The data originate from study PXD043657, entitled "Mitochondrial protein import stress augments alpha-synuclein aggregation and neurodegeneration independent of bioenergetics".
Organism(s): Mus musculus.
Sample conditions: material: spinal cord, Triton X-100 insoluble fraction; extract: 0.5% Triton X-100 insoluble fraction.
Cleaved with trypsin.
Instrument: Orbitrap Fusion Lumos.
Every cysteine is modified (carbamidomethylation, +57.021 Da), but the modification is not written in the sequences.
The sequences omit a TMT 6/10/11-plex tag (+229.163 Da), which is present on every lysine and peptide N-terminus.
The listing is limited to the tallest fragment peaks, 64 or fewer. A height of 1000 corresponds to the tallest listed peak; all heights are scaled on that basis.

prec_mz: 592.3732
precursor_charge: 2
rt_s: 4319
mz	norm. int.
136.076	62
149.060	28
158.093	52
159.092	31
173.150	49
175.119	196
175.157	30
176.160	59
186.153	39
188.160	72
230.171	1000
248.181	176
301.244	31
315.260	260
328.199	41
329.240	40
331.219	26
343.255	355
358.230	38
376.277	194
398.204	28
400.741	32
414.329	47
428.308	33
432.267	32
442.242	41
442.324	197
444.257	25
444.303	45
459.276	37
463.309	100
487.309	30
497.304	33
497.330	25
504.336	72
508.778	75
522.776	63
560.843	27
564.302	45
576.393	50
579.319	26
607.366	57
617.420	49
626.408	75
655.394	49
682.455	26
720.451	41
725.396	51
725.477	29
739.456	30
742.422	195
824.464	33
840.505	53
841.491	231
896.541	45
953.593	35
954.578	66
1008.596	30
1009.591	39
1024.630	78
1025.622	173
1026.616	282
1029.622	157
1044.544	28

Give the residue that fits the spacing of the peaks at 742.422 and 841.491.
The distance between the peaks is 99.069, which fits the residue mass of valine (V), 99.068.

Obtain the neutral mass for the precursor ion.
1182.732 Da [(m/z − 1.00728) × 2].

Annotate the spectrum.
175.119 [y1 +R]; 742.422 [y7]; 841.491 [y8 +V]; 343.255 [b1 +L]; 442.324 [b2 +V]; 626.408 [b4 +PS]; 725.477 [b5 +V]; 896.541 [b7 +NG]; 158.093 [y1-NH3]; 328.199 [y3-NH3]; 442.242 [y4-NH3]; 725.396 [y7-NH3]; 824.464 [y8-NH3]; 315.260 [a1]; 414.329 [a2]; 398.204 [internal-PSVN]; 230.171 [tag ion]

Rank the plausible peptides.
1) LVPSVNGIR (prob. 99%)